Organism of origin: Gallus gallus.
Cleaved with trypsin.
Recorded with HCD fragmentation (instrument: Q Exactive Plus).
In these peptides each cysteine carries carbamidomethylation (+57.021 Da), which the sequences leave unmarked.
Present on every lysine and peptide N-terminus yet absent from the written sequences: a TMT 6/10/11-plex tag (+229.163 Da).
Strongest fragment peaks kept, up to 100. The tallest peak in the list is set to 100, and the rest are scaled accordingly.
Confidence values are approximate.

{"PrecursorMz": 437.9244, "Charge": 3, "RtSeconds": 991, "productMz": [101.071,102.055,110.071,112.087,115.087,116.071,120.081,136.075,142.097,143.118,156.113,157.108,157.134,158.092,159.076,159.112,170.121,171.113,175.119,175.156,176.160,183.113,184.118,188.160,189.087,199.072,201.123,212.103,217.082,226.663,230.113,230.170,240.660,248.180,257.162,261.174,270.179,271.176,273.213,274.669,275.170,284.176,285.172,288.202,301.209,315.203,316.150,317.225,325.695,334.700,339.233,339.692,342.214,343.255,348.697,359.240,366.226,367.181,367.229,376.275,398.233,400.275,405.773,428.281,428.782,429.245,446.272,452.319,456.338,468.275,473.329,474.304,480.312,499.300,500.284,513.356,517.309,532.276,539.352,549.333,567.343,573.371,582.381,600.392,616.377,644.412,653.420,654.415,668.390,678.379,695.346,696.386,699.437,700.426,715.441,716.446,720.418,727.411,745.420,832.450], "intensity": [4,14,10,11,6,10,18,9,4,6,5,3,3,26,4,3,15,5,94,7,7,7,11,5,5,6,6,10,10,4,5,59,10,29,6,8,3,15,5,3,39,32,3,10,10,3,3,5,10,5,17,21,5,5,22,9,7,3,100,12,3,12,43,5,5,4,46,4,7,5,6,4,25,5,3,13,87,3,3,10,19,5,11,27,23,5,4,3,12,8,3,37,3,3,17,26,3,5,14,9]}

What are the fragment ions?
m/z 175.12: y1 +R
m/z 288.20: y2 +L
m/z 359.24: y3 +A
m/z 446.27: y4 +S
m/z 517.31: y5 +A
m/z 616.38: y6 +V
m/z 745.42: y7 +E
m/z 832.45: y8 +S
m/z 367.23: b1 +H
m/z 184.12: b1^2
m/z 480.31: b2 +L
m/z 240.66: b2^2
m/z 567.34: b3 +S
m/z 284.18: b3^2
m/z 696.39: b4 +E
m/z 348.70: b4^2
m/z 398.23: b5^2 +V
m/z 157.11: y1-H2O
m/z 158.09: y1-NH3
m/z 271.18: y2-NH3
m/z 342.21: y3-NH3
m/z 429.25: y4-NH3
m/z 499.30: y5-H2O
m/z 500.28: y5-NH3
m/z 727.41: y7-H2O
m/z 549.33: b3-H2O
m/z 275.17: b3-H2O^2
m/z 678.38: b4-H2O
m/z 339.69: b4-H2O^2
m/z 339.23: a1
m/z 452.32: a2
m/z 539.35: a3
m/z 668.39: a4
m/z 143.12: VA-CO internal
m/z 159.08: AS internal
m/z 171.11: VA internal
m/z 183.11: LS-H2O internal
m/z 189.09: SE-CO internal
m/z 199.07: SE-H2O internal
m/z 201.12: LS internal
m/z 212.10: ASA-H2O internal
m/z 217.08: SE internal
m/z 230.11: ASA internal
m/z 316.15: SEV internal
m/z 102.06: imm. E
m/z 110.07: imm. H
m/z 112.09: imm. R-NH3
m/z 230.17: cleaved tag

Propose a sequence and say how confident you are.
#1 HLSEVASALR (confidence 0.99)

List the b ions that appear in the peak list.
b1, b2, b3, b4 and b5.